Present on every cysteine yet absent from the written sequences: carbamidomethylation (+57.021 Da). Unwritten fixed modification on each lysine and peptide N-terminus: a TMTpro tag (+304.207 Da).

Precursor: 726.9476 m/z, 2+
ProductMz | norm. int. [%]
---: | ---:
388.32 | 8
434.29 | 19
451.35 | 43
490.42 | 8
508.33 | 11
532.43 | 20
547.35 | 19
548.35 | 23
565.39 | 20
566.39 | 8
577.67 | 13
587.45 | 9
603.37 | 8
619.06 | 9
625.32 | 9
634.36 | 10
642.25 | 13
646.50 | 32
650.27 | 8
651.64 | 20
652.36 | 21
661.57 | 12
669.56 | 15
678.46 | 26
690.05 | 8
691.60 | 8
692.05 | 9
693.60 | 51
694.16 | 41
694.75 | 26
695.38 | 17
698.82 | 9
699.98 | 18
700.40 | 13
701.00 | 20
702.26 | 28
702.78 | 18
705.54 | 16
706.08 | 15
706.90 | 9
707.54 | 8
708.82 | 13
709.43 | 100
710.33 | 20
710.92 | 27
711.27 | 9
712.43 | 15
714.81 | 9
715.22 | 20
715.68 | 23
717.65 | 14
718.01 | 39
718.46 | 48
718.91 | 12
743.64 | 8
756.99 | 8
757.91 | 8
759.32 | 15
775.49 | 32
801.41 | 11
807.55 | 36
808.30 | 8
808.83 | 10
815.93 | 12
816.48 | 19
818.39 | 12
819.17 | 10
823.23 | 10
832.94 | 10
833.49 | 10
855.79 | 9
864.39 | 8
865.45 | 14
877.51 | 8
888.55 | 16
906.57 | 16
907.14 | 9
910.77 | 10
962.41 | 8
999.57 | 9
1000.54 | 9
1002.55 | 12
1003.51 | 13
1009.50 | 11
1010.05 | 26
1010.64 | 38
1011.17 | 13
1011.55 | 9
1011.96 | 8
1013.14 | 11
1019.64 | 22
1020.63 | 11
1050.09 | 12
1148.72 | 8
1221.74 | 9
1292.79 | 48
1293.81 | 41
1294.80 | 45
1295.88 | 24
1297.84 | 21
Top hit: ELVELNK 99%
Molecular formula: C53[13C]14H115N11[15N]4O19 | Explained intensity: 21% | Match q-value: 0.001
Peak annotations: 434.29 b1+ | 451.35 y1+ | 547.35 b2+ | 548.35 y2-NH3+ | 565.39 y2+ | 566.39 y2+ isotope | 646.50 b3+ | 678.46 y3+ | 718.01 prec-H2O++ | 775.49 b4+ | 807.55 y4+ | 888.55 b5+ | 906.57 y5+ | 1002.55 b6+ | 1019.64 y6+ | 1020.63 y6+ isotope

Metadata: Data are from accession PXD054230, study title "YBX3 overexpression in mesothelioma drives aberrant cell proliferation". Sampled organism(s): Homo sapiens. The sample was digested using trypsin. The fragmentation method was CID, and the measurements were made on Orbitrap Fusion Lumos. Fragments were measured at unit resolution, so match them within 0.5 m/z.